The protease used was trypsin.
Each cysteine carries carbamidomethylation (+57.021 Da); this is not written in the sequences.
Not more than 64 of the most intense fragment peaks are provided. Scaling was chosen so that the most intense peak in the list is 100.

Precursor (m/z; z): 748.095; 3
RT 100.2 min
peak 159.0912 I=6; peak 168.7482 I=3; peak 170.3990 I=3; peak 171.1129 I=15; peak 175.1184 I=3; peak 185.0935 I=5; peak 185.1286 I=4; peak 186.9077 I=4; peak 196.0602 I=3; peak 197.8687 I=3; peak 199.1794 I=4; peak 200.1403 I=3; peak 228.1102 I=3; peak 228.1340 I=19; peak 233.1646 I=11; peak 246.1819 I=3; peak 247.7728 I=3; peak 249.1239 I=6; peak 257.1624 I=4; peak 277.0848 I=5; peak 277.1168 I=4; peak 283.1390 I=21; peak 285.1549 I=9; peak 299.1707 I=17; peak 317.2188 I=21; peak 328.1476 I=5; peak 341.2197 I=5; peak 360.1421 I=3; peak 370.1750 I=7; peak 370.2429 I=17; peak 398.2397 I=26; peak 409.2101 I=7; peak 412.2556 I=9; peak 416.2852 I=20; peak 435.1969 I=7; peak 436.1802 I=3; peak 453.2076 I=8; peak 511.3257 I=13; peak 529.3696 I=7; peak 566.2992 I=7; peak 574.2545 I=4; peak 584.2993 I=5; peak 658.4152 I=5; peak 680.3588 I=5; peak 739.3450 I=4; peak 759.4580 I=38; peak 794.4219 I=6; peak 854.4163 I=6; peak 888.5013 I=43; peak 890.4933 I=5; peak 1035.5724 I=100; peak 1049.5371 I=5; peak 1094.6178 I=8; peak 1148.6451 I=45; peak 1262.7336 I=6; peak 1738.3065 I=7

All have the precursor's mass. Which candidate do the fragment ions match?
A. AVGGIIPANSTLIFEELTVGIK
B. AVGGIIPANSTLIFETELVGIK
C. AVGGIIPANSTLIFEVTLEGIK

Pick B, AVGGIIPANSTLIFETELVGIK.

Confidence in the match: confident, 99%
Matched peaks: 317.22 y3, 416.29 y4, 529.37 y5, 658.42 y6, 759.46 y7, 888.50 y8, 1035.57 y9, 1148.65 y10, 171.11 b2, 228.13 b3, 285.15 b4, 398.24 b5, 511.33 b6, 1094.62 b12, 200.14 a3, 257.16 a4, 370.24 a5, 249.12 int FE-CO, 277.12 int FE, 283.14 int PAN, 341.22 int GGII, 360.14 int ETE, 584.30 int PANSTL